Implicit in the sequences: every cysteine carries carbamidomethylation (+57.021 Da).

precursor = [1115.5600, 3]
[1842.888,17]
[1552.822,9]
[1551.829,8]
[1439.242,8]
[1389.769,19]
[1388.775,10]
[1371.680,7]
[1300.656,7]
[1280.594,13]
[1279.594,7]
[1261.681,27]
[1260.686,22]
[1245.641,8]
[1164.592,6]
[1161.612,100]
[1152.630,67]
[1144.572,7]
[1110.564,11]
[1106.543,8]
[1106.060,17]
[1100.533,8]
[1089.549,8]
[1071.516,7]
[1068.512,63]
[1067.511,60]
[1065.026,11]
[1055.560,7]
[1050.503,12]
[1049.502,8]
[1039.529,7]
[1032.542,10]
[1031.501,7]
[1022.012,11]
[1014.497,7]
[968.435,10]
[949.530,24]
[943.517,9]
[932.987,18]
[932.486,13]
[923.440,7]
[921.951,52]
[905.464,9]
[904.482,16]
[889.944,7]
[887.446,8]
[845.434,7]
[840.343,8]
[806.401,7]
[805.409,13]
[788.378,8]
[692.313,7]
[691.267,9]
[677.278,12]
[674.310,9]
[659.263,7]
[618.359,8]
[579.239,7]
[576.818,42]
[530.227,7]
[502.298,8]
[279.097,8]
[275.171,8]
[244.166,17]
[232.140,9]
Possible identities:
1. DYVNSLLVQGGVGSLPGTSNSM(+15.99)PPLDVENIQK - probable, 90%
Calculated mass: 3343.6606 Da | Backbone bonds with an ion: 15 of 31 | From protein: Lamina-associated polypeptide 2, isoform alpha (TMPO, P42166) | Residues the ladder does not order: D1-Y2, V3-S5, G11-V12, S14-L15, P16-M22, P24-L25, D26-E28, N29-I30, Q31-K32
Peak annotations: {"1152.630": "y10+", "921.951": "y17++", "576.818": "y10++", "1842.888": "y17+", "904.482": "b8+", "805.409": "b7+", "1050.503": "y20++", "1022.012": "y19++", "1032.542": "b9+", "674.310": "b6-H2O+", "788.378": "b7-NH3+", "887.446": "b8-NH3+", "502.298": "y4+", "1089.549": "b10+", "279.097": "b2+", "275.171": "y2+", "1245.641": "b12+", "1371.680": "b14-H2O+", "845.434": "y7+", "692.313": "b6+", "1055.560": "y9+", "579.239": "b5+", "889.944": "y17-CH4SO++"}

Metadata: The sample analysed here came from Homo sapiens. Sample conditions: material: glioblastoma cell line cells. The experiment used HCD for fragmentation.